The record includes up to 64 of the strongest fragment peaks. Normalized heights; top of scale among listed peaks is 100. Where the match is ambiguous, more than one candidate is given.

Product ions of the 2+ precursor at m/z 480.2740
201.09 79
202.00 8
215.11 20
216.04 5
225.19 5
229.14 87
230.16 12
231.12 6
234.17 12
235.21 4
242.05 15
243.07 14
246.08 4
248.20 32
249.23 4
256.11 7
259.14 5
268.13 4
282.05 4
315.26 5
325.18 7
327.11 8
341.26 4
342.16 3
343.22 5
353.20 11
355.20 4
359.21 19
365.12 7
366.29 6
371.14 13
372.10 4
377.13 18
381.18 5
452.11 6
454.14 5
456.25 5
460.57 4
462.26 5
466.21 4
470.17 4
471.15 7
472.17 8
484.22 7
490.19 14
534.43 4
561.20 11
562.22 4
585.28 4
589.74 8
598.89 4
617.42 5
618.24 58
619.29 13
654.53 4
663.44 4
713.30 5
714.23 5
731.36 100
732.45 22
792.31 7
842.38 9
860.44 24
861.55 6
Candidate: VELGAIETK (confidence 99%)
PTMs: none
Calculated monoisotopic mass: 958.5335 Da
Intensity explained: 66%
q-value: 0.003
Source protein: Polyketide synthase PksN (pksN, O31782)
Taxon: Bacillus subtilis
Order not fixed by the main ion series: T8-K9
Peak annotations: 201.09 [a2], 229.14 [b2], 248.20 [y2], 342.16 [b3], 359.21 [y3-H2O], 371.14 [a4], 377.13 [y3], 381.18 [b4-H2O], 452.11 [b5-H2O], 470.17 [b5], 490.19 [y4], 561.20 [y5], 562.22 [y5 iso1], 618.24 [y6], 619.29 [y6 iso1], 713.30 [y7-H2O], 731.36 [y7], 732.45 [y7 iso1], 842.38 [y8-H2O], 860.44 [y8], 861.55 [y8 iso1]

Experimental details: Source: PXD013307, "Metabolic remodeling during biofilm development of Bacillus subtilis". This one is from Bacillus subtilis subsp. subtilis NCIB 3610 = ATCC 6051 = DSM 10. Sample conditions: strain: NCIB 3610; material: pellicle biofilm cells; time: 28 h. Proteins were cut into peptides with trypsin. These are HCD spectra. MS2 resolution: low (0.5 m/z tolerance).